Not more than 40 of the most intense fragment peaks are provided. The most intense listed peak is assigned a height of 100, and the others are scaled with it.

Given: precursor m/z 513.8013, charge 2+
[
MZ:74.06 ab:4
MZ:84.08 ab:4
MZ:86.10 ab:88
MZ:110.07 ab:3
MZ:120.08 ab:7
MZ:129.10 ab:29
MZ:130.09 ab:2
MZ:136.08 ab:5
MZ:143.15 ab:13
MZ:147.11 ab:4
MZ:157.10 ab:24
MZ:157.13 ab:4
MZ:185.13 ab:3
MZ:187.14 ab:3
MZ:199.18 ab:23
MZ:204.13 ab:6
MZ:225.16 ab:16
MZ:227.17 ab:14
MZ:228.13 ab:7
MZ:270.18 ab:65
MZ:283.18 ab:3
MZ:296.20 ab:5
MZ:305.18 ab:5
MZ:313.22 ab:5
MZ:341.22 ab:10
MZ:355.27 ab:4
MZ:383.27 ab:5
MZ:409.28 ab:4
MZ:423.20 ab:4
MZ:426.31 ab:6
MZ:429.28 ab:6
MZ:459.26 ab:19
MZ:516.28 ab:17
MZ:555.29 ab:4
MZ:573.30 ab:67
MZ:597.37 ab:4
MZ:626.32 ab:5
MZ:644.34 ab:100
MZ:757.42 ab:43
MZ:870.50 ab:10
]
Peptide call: GVLLAGGPGTGK [99%]
Formula: C45H79N13O14; Calculated mass: 1025.5869 Da; Matched intensity: 84%; Cleavages seen: 9 of 11; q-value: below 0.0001; Protein match: RuvB-like helicase (SMACR_12785, A0A8S8ZS99); Species: Sordaria macrospora; Observed mass: 1025.588 Da; Residues whose order the peaks leave open: G1-V2, P8-G9
Fragment ions:
74.06: T immonium
84.08: K-NH3 immonium
86.10: L/I immonium
129.10: a2
130.09: y1-NH3
147.11: y1
157.10: b2
157.13: internal LA-CO
185.13: internal LA
199.18: internal LL-CO
204.13: y2
227.17: internal LL
270.18: b3
305.18: y3
355.27: a4
383.27: b4
459.26: y5
516.28: y6
555.29: y7-H2O
573.30: y7
626.32: y8-H2O
644.34: y8
757.42: y9
870.50: y10

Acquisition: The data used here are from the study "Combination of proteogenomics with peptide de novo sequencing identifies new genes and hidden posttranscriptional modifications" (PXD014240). The sample derives from Sordaria macrospora. Sample conditions: strain: R19027 (wild type); genotype: wild type; genome: PRJNA391581; material: mycelium; time: 7 days; medium: BMM liquid medium; method: trypsin digestion, pH 8. Peptides were produced with trypsin as the protease.